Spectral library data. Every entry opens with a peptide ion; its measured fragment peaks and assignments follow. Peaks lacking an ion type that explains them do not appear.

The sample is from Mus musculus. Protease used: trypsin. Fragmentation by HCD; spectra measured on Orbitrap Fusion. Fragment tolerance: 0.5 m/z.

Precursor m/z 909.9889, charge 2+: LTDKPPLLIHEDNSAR
ion 175.1: 54 "y1"
ion 187.2: 29 "a2"
ion 197.1: 24 "b2-H2O"
ion 215.1: 22 "b2"
ion 312.2: 75 "b3-H2O"
ion 330.2: 64 "b3"
ion 440.3: 39 "b4-H2O"
ion 447.3: 89 "y4"
ion 458.3: 77 "b4"
ion 459.2: 20 "b4 13C"
ion 537.4: 25 "b5-H2O"
ion 555.4: 64 "b5"
ion 562.3: 34 "y5"
ion 681.6: 999 "y12 2+"
ion 691.4: 50 "y6"
ion 745.7: 218 "y13 2+"
ion 765.5: 28 "b7"
ion 828.4: 160 "y7"
ion 829.5: 46 "y7 13C"
ion 878.5: 60 "b8"
ion 901.3: 158 "precursor-H2O 2+"
ion 941.5: 101 "y8"
ion 942.5: 54 "y8 13C"
ion 1054.5: 56 "y9"
ion 1055.6: 33 "y9 13C"
ion 1128.8: 24 "b10"
ion 1167.6: 31 "y10"
ion 1168.6: 22 "y10 13C"
ion 1264.7: 197 "y11"
ion 1265.7: 145 "y11 13C"
ion 1361.8: 525 "y12"
Posterior probability: 99%

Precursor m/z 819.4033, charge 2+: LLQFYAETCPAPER
ion 136.1: 287 "Y immonium"
ion 175.1: 220 "y1"
ion 199.2: 404 "a2"
ion 227.2: 305 "b2"
ion 355.2: 551 "b3"
ion 356.2: 132 "b3 13C"
ion 384.1: 105 "y3-NH3"
ion 401.2: 244 "y3"
ion 502.3: 135 "b4"
ion 569.3: 448 "y5"
ion 570.3: 163 "y5 13C"
ion 672.3: 371 "y6"
ion 673.3: 157 "y6 13C"
ion 706.4: 109 "y12 2+"
ion 773.3: 569 "y7"
ion 774.3: 181 "y7 13C"
ion 902.4: 593 "y8"
ion 903.5: 325 "y8 13C"
ion 973.4: 999 "y9"
ion 974.4: 580 "y9 13C"
ion 1136.5: 909 "y10"
ion 1137.5: 756 "y10 13C"
ion 1283.5: 847 "y11"
ion 1284.6: 749 "y11 13C"
ion 1411.7: 122 "y12"
ion 1412.7: 111 "y12 13C"
Posterior probability: 99%

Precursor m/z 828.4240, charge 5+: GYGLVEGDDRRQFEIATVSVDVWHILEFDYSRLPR
ion 136.1: 61 "Y immonium"
ion 159.1: 251 "W immonium"
ion 175.1: 33 "y1"
ion 272.2: 25 "y2"
ion 278.1: 41 "b3"
ion 363.2: 24 "a4"
ion 396.5: 554 "y6 2+ or b8 2+"
ion 462.3: 22 "a5"
ion 527.5: 105 "y8 2+"
ion 591.8: 51 "y9 2+"
ion 611.3: 221 "y5-NH3"
ion 612.2: 49 "y5-NH3 13C"
ion 648.7: 583 "y10 2+"
ion 705.2: 752 "y11 2+"
ion 711.6: 58 "y17 3+"
ion 773.7: 798 "y12 2+"
ion 866.7: 402 "y13 2+"
ion 911.2: 295 "b24 3+"
ion 916.3: 127 "y14 2+"
ion 948.7: 135 "b25 3+"
ion 954.7: 159 "b17 2+"
ion 973.8: 233 "y15 2+"
ion 1004.2: 167 "b18 2+"
ion 1038.8: 153 "b19-H2O 2+"
ion 1047.9: 187 "b19 2+"
ion 1066.8: 128 "y17 2+"
ion 1154.8: 999 "b21 2+"
ion 1204.4: 472 "b22 2+"
ion 1297.4: 401 "b23 2+"
Posterior probability: 99%

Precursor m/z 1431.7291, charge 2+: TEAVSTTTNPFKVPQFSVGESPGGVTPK
ion 226.1: 195 "y2-H2O"
ion 244.1: 337 "y2"
ion 302.2: 217 "b3"
ion 327.1: 222 "y3-H2O"
ion 345.3: 379 "y3"
ion 373.2: 326 "a4"
ion 655.3: 746 "y7"
ion 656.3: 252 "y7 13C"
ion 742.4: 566 "y8"
ion 871.4: 313 "y9"
ion 928.5: 446 "y10"
ion 970.7: 305 "y19-H2O 2+"
ion 1009.6: 365 "y11-H2O"
ion 1114.6: 357 "y12"
ion 1231.9: 317 "y24 2+"
ion 1376.7: 999 "b13"
ion 1423.0: 700 "precursor-H2O 2+"
ion 1486.7: 371 "y15"
Posterior probability: 99%

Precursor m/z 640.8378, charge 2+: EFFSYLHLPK
ion 120.2: 315 "F immonium"
ion 129.2: 143 "y1-H2O"
ion 136.1: 155 "Y immonium"
ion 147.1: 127 "y1"
ion 244.2: 614 "y2"
ion 249.1: 999 "a2"
ion 259.1: 159 "b2-H2O"
ion 277.2: 422 "b2"
ion 357.3: 228 "y3"
ion 358.3: 49 "y3 13C"
ion 385.8: 64 "y6 2+"
ion 406.2: 78 "b3-H2O"
ion 429.4: 134 "y7 2+"
ion 493.3: 128 "b4-H2O"
ion 494.3: 261 "y4"
ion 503.0: 331 "y8 2+"
ion 576.6: 100 "y9 2+"
ion 607.5: 220 "y5"
ion 632.1: 449 "precursor-H2O 2+"
ion 770.5: 273 "y6"
ion 771.4: 118 "y6 13C"
ion 839.6: 49 "y7-H2O"
ion 857.5: 597 "y7"
ion 858.5: 312 "y7 13C"
ion 906.4: 130 "b7-H2O"
ion 924.4: 88 "b7"
ion 925.4: 49 "b7 13C"
ion 1004.6: 430 "y8"
ion 1005.6: 307 "y8 13C"
ion 1019.6: 67 "b8-H2O"
ion 1037.5: 80 "b8"
ion 1038.5: 55 "b8 13C"
ion 1151.5: 24 "y9"
ion 1152.6: 14 "y9 13C"
Posterior probability: 99%

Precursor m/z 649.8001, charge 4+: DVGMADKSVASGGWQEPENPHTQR
ion 159.1: 697 "W immonium"
ion 175.1: 140 "y1"
ion 187.1: 999 "a2"
ion 215.1: 267 "b2"
ion 244.2: 161 "a3"
ion 272.1: 193 "b3"
ion 489.7: 471 "y8 2+"
ion 554.4: 108 "y9 2+"
ion 638.4: 353 "y5"
ion 639.5: 191 "y5 13C"
ion 752.5: 205 "y6"
ion 795.0: 336 "y22 3+"
ion 847.5: 141 "y15 2+"
ion 903.5: 130 "b9"
ion 961.5: 122 "y8-NH3"
ion 978.5: 637 "y8"
ion 979.5: 302 "y8 13C"
ion 1107.6: 167 "y9"
ion 1108.6: 86 "y9 13C"
ion 1147.5: 63 "b22 2+"
ion 1175.5: 94 "b13"
ion 1176.6: 62 "b13 13C"
ion 1218.5: 48 "y10-NH3"
Posterior probability: 99%